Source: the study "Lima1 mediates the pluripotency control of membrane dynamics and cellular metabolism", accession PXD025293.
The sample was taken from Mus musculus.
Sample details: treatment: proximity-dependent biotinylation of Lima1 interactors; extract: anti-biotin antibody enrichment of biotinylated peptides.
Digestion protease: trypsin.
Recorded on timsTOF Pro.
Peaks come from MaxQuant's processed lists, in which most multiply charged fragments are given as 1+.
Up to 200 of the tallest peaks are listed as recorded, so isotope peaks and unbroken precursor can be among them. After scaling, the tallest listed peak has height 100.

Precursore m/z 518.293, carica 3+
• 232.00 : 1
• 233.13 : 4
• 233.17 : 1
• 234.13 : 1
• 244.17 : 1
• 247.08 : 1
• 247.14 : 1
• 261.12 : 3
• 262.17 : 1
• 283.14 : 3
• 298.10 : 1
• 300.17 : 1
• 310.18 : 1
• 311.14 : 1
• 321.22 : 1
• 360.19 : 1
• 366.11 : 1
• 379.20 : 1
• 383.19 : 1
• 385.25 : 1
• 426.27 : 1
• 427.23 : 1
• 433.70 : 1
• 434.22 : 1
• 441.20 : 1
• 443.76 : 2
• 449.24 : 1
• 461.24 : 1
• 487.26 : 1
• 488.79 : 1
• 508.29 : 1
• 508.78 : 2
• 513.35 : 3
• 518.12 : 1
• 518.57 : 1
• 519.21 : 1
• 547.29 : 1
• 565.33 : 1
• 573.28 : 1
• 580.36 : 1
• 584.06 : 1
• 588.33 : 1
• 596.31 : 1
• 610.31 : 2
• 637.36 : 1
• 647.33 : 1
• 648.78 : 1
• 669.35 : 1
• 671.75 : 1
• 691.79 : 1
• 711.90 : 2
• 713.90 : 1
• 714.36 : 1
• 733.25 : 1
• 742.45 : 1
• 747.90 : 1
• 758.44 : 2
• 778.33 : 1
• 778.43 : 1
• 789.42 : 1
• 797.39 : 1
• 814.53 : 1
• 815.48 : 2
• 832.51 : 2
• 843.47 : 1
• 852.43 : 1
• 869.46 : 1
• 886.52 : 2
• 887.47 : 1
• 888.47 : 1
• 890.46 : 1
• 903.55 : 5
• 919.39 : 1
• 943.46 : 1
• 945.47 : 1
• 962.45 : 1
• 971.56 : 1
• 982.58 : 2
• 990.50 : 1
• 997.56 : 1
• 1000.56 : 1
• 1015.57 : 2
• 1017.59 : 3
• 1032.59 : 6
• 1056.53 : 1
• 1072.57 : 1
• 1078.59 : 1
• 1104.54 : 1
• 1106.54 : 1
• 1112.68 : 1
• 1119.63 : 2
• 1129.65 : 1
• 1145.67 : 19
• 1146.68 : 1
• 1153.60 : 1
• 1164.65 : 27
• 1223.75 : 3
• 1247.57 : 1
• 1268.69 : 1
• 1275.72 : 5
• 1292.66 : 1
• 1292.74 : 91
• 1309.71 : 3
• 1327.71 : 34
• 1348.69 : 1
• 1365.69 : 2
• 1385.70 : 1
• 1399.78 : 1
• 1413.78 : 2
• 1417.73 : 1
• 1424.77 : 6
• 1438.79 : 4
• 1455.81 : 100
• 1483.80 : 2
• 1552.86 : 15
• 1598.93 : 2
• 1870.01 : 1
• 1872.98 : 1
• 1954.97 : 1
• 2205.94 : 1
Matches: {"PYFLEAYRPIRK": "99%"}
Modified residues: none
Calculated monoisotopic mass: 1551.8562 Da
Share of listed intensity explained: 62%
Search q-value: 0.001
Observed mass: 1551.857 Da
Ions assigned:
  233.13 a2
  234.13 a2 iso1
  261.12 b2
  443.76 y7-NH3++
  461.24 int(FLEA)
  508.29 y8-NH3++
  513.35 y4
  815.48 y6-NH3
  832.51 y6
  886.52 y7-NH3
  903.55 y7
  1015.57 y8-NH3
  1032.59 y8
  1145.67 y9
  1146.68 y9 iso1
  1275.72 y10-NH3
  1292.74 y10
  1438.79 y11-NH3
  1455.81 y11
  1552.86 p